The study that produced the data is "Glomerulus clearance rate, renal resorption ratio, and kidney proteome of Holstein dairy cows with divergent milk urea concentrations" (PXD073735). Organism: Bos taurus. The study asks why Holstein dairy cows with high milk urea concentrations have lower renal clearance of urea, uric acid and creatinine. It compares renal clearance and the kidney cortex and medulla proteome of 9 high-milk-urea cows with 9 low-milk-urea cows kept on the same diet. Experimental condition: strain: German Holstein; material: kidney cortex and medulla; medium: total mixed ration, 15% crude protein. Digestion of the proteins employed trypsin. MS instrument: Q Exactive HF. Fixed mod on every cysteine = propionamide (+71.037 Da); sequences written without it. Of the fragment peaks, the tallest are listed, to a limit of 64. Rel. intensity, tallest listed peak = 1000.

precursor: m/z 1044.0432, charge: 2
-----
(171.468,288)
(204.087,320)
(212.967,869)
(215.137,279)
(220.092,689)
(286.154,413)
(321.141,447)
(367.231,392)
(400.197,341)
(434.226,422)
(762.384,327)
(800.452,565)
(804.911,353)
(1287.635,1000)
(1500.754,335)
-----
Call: VWNSSLQTNKEPVGILTSN (confidence 0.90)
Molecular formula: C91H147N25O31 | Theoretical neutral mass: 2086.0695 Da | Intensity explained: 69% | Cleavages seen: 6 of 18 | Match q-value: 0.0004 | From protein: Carnitine O-acetyltransferase (CRAT, Q08DN5) | Location: 236-254 | Termini: one end was not made by the enzyme
Marked peaks: [(220.092, "y2"), (321.141, "y3"), (434.226, "y4"), (800.452, "y8"), (286.154, "b2"), (400.197, "b3"), (1287.635, "b11"), (762.384, "b14-NH3(2+)"), (215.137, "internal-LT"), (367.231, "internal-PVGI")]